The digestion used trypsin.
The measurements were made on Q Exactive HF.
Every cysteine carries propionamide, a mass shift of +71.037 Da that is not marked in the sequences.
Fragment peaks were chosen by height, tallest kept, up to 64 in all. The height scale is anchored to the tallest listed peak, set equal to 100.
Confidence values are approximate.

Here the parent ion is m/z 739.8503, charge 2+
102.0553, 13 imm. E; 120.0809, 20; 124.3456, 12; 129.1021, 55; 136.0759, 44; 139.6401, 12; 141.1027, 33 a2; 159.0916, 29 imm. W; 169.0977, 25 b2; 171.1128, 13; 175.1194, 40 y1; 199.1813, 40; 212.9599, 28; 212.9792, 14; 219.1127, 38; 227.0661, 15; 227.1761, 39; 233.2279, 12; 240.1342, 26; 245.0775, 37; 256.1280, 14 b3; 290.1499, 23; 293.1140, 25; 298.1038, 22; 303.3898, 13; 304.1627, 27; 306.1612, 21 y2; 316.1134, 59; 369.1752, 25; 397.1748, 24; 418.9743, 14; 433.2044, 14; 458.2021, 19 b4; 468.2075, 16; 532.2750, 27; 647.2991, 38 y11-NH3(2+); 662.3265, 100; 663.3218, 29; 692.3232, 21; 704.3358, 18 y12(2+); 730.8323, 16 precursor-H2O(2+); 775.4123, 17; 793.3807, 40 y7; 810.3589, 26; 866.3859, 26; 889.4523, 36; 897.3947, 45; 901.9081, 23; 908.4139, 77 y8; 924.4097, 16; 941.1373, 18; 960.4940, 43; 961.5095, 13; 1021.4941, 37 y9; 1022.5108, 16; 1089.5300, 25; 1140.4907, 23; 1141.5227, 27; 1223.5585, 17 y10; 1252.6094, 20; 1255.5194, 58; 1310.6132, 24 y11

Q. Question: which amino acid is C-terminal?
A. R (arginine).

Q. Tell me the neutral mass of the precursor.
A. Using (m/z − 1.00728) × 2, the mass is 1477.686 Da.

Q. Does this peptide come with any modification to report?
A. Yes, oxidation on W4.

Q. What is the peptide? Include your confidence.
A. APSW(ox)IDTGLSEMR
Est. probability: 0.90